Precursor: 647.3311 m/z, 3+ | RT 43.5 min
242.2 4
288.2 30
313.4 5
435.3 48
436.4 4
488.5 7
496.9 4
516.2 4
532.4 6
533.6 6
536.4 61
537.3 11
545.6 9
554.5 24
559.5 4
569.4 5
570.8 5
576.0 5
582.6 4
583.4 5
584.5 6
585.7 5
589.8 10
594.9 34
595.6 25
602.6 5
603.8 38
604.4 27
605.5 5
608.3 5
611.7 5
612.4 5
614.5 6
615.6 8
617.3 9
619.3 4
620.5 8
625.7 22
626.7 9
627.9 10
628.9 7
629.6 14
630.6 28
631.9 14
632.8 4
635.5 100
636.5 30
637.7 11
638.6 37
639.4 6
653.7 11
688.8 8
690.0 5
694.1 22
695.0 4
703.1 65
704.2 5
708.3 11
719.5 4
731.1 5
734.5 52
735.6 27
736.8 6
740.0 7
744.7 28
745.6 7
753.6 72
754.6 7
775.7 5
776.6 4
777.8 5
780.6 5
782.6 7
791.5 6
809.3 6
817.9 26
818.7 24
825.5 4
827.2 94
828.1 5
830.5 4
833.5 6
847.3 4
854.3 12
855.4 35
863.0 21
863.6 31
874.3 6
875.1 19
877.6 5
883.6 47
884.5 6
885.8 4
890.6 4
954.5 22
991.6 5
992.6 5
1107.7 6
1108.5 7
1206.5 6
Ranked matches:
#1 NTPSKYAETDVVVTM[Oxidation]LR (confidence 99%)
Modifications: oxidation on M15; Explained intensity: 59%; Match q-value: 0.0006; Organism: Magallana gigas; Order not shown by the fragments: N1-T2, P3-Y6, E8-T9
Peak annotations:
288.2 y2
435.3 y3
436.4 y3 iso1
496.9 b9 2+
536.4 y4
537.3 y4 iso1
554.5 b10 2+
589.8 y10 2+
594.9 b11-H2O 2+
603.8 b11 2+
625.7 y11 2+
635.5 y5
636.5 y5 iso1
653.7 b12 2+
694.1 b13-H2O 2+
703.1 b13 2+
734.5 y6
735.6 y6 iso1
744.7 b14-H2O 2+
753.6 b14 2+
817.9 b15-H2O 2+
827.2 b15 2+
833.5 y7
863.0 y15 2+
883.6 b16 2+
992.6 b9
1107.7 b10
1206.5 b11

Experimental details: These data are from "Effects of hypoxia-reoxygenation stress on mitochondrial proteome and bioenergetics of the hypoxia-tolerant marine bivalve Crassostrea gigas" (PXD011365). Sample species: Magallana gigas. Experimental condition: material: gill mitochondria. The digesting enzyme was trypsin. Fragmented using CID. Low-resolution MS/MS; allow 0.5 m/z on fragment masses.